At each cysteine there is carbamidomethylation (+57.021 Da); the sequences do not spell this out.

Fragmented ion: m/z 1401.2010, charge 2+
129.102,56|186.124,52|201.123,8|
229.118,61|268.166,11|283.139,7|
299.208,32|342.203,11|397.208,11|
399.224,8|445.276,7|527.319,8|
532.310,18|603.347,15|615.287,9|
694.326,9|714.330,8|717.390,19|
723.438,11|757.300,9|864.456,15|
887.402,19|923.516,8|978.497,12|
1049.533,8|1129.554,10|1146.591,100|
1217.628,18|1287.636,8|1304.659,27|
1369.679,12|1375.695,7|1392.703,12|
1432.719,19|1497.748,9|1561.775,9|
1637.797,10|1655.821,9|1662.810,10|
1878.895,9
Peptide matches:
- VELGKPVAESETEGASAPANFNASNAIK, probability 99%
Molecular formula: C120H193N33O44
Precursor error: -0.2 ppm
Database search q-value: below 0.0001
Fragment annotation: y4 (445.276), y5 +S (532.310), y6 +A (603.347), y7 +N (717.390), y8 +F (864.456), y9 +N (978.497), y10 +A (1049.533), y11 +P (1146.591), y12 +A (1217.628), y13 +S (1304.659), y14 +A (1375.695), y15 +G (1432.719), y16 +E (1561.775), y17 +T (1662.810), y19 +SE (1878.895), b2 +VE (229.118), b3 +L (342.203), b4 +G (399.224), b5 +K (527.319), b7 +PV (723.438), b9 +AE (923.516), b13 (1369.679), b15 +GA (1497.748), b17 +SA (1655.821), y1-H2O (129.102), y11-NH3 (1129.554), y13-NH3 (1287.636), b17-H2O (1637.797), a2 (201.123), internal GK (186.124), internal PVA (268.166), internal PAN (283.139), internal LGK (299.208), internal PVAE (397.208), internal PANFNA (615.287)

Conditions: Species of origin: Prevotella intermedia ATCC 25611 = DSM 20706. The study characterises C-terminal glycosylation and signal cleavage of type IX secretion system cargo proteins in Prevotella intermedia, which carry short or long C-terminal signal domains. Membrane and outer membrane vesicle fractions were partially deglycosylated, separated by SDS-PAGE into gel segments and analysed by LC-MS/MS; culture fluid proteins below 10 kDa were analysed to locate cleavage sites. Experimental condition: strain: ATCC 25611; medium: brain-heart infusion and tryptic soy broth with hemin, vitamin K and cysteine; time: 24 h growth. Digestion was done with trypsin. Analysis was carried out on Orbitrap Fusion Lumos.